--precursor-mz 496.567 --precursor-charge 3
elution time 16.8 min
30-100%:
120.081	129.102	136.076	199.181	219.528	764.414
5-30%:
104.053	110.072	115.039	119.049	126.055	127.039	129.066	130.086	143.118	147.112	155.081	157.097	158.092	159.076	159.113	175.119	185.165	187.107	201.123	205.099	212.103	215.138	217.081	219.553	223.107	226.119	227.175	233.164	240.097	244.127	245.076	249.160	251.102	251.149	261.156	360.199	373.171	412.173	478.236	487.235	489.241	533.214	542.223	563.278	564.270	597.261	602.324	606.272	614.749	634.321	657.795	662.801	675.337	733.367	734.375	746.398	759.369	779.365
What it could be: {"YLHENKEEFLK + a calcium ion in place of two protons (+37.947 Da) (site open)": "75%", "other": "25%"}
Measured neutral mass: 1486.679 Da
Peak annotations: 110.072 is immonium H, 120.081 is immonium F, 129.102 is y1-H2O, 130.086 is y1-NH3, 136.076 is immonium Y, 147.112 is y1, 249.160 is a2, 412.173 is b6^2, 597.261 is y9-H2O^2, 606.272 is y9^2, 614.749 is b9^2

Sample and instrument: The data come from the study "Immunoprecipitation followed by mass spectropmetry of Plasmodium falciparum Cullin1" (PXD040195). Taxon: Plasmodium falciparum 3D7. Digest: trypsin. Fragmentation: HCD; instrument: Q Exactive HF.